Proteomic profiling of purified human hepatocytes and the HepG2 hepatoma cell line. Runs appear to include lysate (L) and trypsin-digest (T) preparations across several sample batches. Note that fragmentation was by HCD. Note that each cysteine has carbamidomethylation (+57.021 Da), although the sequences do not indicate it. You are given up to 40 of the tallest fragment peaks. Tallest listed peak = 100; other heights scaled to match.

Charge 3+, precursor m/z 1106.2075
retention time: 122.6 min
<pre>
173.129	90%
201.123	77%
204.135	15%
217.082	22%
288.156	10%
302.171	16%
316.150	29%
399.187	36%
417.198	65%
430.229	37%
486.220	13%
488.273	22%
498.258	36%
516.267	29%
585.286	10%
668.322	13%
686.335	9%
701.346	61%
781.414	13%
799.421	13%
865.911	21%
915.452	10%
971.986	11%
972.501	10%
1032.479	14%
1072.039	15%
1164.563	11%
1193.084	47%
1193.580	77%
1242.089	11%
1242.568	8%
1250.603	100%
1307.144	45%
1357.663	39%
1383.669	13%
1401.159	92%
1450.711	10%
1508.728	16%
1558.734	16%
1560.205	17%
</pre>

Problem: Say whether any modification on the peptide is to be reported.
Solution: No, none.

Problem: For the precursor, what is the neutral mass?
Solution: First m/z − 1.00728, then × 3: 3315.601 Da.

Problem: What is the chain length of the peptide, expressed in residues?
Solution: Its length is 33 residues.

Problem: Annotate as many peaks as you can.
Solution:
| m/z | ion |
|---|---|
| 204.135 | y2+ +GK |
| 430.229 | y4+ +PE |
| 701.346 | y7+ +PSS |
| 1032.479 | y10+ +TTE |
| 865.911 | y17++ |
| 915.452 | y18++ +V |
| 971.986 | y19++ +L |
| 1072.039 | y21++ +AE |
| 1164.563 | y23++ +NA |
| 1193.084 | y24++ +G |
| 1250.603 | y25++ +D |
| 1307.144 | y26++ +I |
| 1357.663 | y27++ +T |
| 1401.159 | y28++ +S |
| 1450.711 | y29++ +V |
| 1558.734 | y31++ +TD |
| 201.123 | b2+ +TV |
| 302.171 | b3+ +T |
| 417.198 | b4+ +D |
| 516.267 | b5+ +V |
| 1193.580 | b24++ |
| 316.150 | y3-NH3+ |
| 1242.089 | y25-NH3++ |
| 399.187 | b4-H2O+ |
| 498.258 | b5-H2O+ |
| 585.286 | b6-H2O+ |
| 686.335 | b7-H2O+ |
| 799.421 | b8-H2O+ |
| 173.129 | a2+ |
| 488.273 | a5+ |
| 217.082 | int TD |
| 288.156 | int VST |

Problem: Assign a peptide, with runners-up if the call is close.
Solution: TVTDVSTIDGNAAELVSGRPVSDTTEPSSPEGK
Posterior probability: 0.99

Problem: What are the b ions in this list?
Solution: b2, b3, b4, b5 and b24.